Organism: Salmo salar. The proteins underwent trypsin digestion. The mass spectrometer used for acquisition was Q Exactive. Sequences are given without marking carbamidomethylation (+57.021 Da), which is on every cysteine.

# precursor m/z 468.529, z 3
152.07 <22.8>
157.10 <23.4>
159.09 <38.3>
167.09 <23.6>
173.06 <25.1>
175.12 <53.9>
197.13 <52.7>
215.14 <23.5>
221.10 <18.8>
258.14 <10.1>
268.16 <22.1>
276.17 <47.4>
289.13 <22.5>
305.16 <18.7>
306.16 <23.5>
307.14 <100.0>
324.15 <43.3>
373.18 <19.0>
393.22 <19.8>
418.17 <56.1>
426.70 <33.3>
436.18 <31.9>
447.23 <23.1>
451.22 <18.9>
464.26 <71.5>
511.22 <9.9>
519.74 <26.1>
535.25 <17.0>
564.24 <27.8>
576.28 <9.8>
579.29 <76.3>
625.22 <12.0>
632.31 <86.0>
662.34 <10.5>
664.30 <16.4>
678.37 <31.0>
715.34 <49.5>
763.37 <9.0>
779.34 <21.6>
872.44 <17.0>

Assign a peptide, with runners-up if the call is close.
N[+0.9840]GEWHM[+15.9949]PVECK (0.95)

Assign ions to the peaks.
307.14,y2
632.31,y5
418.17,y3-18
715.34,y6-64
159.09,immonium W
436.18,y3
173.06,b2
289.13,y2-18
779.34,y6
535.25,y4
625.22,b5

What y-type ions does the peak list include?
y2, y3, y4, y5 and y6.